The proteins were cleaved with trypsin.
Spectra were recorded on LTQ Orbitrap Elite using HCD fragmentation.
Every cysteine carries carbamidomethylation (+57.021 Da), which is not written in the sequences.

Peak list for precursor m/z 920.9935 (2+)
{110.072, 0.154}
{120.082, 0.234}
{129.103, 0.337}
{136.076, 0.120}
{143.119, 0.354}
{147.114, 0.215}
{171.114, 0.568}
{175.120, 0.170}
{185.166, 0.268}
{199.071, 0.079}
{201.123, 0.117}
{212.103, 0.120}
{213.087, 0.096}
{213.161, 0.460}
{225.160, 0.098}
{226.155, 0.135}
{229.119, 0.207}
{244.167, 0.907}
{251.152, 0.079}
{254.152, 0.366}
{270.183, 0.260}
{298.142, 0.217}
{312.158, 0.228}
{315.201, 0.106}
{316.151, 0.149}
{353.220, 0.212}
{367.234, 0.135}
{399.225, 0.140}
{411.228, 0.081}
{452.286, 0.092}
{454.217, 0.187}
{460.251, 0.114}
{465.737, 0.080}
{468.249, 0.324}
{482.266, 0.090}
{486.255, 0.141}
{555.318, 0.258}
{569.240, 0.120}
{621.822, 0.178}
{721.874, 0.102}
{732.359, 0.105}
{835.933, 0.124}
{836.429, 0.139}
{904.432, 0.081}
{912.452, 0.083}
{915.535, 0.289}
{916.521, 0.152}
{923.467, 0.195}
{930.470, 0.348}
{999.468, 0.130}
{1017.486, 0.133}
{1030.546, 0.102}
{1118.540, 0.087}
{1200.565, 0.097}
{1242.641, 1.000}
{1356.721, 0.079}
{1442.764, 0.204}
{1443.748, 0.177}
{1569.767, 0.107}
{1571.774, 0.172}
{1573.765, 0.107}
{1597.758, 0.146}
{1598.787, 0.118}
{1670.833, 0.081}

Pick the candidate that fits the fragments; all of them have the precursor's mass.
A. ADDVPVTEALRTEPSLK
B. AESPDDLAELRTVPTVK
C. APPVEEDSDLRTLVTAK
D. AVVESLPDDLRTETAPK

Option D, AVVESLPDDLRTETAPK. Matches (b and y ions) = 1 for A, 1 for B, 1 for C and 16 for D.

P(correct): 0.99
Assigned peaks:
- y1, 147.11
- y2, 244.17
- y3, 315.20
- y8, 915.54
- y9, 1030.55
- y11, 1242.64
- y11++, 621.82
- y13, 1442.76
- y13++, 721.87
- y14, 1571.77
- y15, 1670.83
- y15++, 835.93
- b2, 171.11
- b3, 270.18
- b4, 399.23
- b5, 486.26
- y1-H2O, 129.10
- y2-H2O, 226.16
- b5-H2O, 468.25
- a2, 143.12
- internal SL, 201.12
- internal PD, 213.09
- internal VE, 229.12
- internal VES-H2O, 298.14
- internal VES, 316.15
- y15++ iso1, 836.43